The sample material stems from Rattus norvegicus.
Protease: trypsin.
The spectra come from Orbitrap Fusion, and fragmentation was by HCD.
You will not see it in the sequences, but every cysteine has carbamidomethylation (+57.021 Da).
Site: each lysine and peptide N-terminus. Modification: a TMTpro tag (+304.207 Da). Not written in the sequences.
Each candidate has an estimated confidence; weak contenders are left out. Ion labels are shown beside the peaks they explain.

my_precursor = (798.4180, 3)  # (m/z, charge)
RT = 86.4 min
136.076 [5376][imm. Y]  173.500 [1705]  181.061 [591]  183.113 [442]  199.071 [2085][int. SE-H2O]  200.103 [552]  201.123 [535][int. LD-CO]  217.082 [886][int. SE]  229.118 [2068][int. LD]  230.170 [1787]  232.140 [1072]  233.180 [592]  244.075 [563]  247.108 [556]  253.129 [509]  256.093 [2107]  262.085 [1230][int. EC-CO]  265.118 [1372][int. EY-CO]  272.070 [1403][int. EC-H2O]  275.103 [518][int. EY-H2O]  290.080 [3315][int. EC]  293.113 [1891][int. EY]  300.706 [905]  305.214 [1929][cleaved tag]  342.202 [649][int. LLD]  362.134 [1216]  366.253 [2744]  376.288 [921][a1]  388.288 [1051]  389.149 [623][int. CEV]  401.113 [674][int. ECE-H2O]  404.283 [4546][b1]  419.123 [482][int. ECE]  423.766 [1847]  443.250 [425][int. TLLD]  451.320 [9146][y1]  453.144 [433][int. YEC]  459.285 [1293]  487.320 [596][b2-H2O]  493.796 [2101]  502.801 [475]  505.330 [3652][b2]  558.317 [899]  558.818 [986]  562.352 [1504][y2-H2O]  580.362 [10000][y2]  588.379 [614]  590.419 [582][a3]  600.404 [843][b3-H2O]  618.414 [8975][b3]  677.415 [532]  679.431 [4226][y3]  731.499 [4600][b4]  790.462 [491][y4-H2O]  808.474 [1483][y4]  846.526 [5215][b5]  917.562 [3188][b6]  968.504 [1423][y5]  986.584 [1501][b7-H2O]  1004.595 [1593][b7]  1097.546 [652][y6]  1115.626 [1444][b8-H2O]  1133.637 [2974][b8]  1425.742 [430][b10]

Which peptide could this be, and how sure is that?
VTLLDASEYECEVEK, 0.99

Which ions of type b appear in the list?
b1, b2, b3, b4, b5, b6, b7, b8 and b10.

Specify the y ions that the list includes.
y1, y2, y3, y4, y5 and y6.

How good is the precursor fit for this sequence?
The error is -0.3 ppm relative to the theoretical m/z of 798.4182.